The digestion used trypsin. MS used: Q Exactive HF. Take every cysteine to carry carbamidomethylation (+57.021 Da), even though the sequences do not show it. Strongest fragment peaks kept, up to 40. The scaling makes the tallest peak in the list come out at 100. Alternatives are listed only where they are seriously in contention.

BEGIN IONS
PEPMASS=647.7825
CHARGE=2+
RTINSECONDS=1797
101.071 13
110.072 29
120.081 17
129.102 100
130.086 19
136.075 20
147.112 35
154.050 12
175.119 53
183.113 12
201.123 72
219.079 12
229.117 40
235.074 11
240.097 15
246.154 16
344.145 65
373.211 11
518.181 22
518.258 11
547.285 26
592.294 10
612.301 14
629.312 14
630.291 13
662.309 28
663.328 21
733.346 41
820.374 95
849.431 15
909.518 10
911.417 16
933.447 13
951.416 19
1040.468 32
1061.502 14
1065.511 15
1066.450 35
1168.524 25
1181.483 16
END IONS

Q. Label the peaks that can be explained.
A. 175.119 [y1+], 246.154 [y2+], 547.285 [y5+], 662.309 [y6+], 733.346 [y7+], 820.374 [y8+], 951.416 [y9+], 1066.450 [y10+], 1181.483 [y11+], 229.117 [b2+], 344.145 [b3+], 201.123 [a2+], 219.079 [internal MS]

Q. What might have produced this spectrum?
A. LDDMSADTAEAR
Probability correct: 99%
Runners-up: none in contention

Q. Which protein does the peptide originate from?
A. ATP-binding cassette sub-family F member 2 (100122186, A0A7M7IVS1), residues 209 to 220.

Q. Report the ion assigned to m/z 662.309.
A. The ion observed at m/z 662.309 is y6+. It represents the last 6 residues (DTAEAR), charge 1+.